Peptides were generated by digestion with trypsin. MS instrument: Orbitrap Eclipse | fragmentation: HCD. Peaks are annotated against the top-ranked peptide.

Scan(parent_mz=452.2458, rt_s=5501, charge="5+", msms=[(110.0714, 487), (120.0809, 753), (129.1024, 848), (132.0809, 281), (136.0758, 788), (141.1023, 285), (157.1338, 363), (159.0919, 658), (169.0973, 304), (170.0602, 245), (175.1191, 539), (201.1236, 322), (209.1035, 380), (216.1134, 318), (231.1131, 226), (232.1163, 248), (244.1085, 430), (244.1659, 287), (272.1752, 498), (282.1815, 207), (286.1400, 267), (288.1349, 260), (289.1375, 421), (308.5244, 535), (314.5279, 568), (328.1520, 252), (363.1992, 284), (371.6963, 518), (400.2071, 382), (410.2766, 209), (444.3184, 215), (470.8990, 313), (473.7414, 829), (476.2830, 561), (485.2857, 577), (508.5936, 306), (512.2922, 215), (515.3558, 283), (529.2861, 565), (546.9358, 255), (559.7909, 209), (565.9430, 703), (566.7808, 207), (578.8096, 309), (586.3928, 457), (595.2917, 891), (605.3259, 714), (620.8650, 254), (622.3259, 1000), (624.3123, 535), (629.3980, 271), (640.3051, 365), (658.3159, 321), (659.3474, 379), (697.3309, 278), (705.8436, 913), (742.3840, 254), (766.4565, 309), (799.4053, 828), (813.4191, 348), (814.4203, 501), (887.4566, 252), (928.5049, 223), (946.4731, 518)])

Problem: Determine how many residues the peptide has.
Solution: 20 residues in total.

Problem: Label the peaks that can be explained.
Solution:
y1 +R: 175.1191
y3 +ST: 363.1992
y4 +L: 476.2830
y5 +E: 605.3259
y6 +H: 742.3840
y6^2+: 371.6963
y7 +G: 799.4053
y7^2+: 400.2071
y8 +F: 946.4731
y8^2+: 473.7414
y9^2+ +W: 566.7808
y10^2+ +G: 595.2917
b2 +HA: 209.1035
b9^2+: 485.2857
b3-H2O: 328.1520
internal PAL: 282.1815
internal IKPA: 410.2766
immonium H: 110.0714
immonium F: 120.0809
immonium W: 159.0919

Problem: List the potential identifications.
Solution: HAHTIKPALVGWFGHELSTR (99%)

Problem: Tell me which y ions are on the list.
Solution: y1, y3, y4, y5, y6, y7, y8, y9 and y10.

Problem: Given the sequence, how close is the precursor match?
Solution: The mass error is +0.4 ppm, as the calculated m/z is 452.2456.